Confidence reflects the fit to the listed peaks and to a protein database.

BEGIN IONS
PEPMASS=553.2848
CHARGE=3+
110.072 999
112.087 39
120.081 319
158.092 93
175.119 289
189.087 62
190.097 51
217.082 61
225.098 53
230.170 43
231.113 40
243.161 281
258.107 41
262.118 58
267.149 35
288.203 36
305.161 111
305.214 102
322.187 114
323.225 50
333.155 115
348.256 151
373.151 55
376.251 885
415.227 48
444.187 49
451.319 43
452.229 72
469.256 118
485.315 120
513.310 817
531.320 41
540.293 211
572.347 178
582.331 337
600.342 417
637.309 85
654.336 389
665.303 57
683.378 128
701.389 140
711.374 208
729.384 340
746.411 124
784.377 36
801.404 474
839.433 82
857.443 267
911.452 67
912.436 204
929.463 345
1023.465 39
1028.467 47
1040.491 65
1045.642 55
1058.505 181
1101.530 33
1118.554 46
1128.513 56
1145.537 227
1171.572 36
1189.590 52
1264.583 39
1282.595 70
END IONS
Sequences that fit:
#1 [+304.2071]-AHSEQFNAFFR [99%]
PTMs: a TMTpro tag on the N-terminus
Elemental formula: C70[13C]7H109N19[15N]2O20
Calculated monoisotopic mass: 1656.8333 Da
Matched intensity: 88%
Bonds covered: 10 of 10
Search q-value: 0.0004
Organism: Python bivittatus
Order taken from the database: none
Explained peaks: y1 +R 175.119, y2 +F 322.187, y3 +F 469.256, y4 +A 540.293, y5 +N 654.336, y6 +F 801.404, y7 +Q 929.463, y8 +E 1058.505, y9 +S 1145.537, y10 +H 1282.595, b1 +[+304.2071]-A 376.251, b2 +H 513.310, b3 +S 600.342, b4 +E 729.384, b5 +Q 857.443, b7 +FN 1118.554, b8 +A 1189.590, y1-NH3 158.092, y2-NH3 305.161, y3-NH3 452.229, y5-NH3 637.309, y6-NH3 784.377, y7-NH3 912.436, y8-H2O 1040.491, y9-NH3 1128.513, y10-H2O 1264.583, b3-H2O 582.331, b4-H2O 711.374, b5-H2O 839.433, b7-NH3 1101.530, b8-H2O 1171.572, a1 348.256, a2 485.315, a3 572.347, a4 701.389, int. SE-CO 189.087, int. SE 217.082, int. HS 225.098, int. EQ 258.107, int. FN 262.118, int. FNA 333.155, imm. H 110.072, imm. R-NH3 112.087, imm. F 120.081, intact tag 305.214

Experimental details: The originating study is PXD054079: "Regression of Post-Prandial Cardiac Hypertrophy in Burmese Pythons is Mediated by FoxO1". Biological source: Python bivittatus. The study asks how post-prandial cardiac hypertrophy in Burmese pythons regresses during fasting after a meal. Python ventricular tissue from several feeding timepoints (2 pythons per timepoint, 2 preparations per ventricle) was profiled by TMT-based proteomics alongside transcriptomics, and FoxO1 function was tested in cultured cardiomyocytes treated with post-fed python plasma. Recorded for this sample: material: heart ventricle tissue; mixed: pooled feeding timepoints (TMT multiplex). Protein cleavage by trypsin. Instrument used: Q Exactive HF-X. Where isotope peaks gave a fragment's charge, it was converted to its singly charged m/z.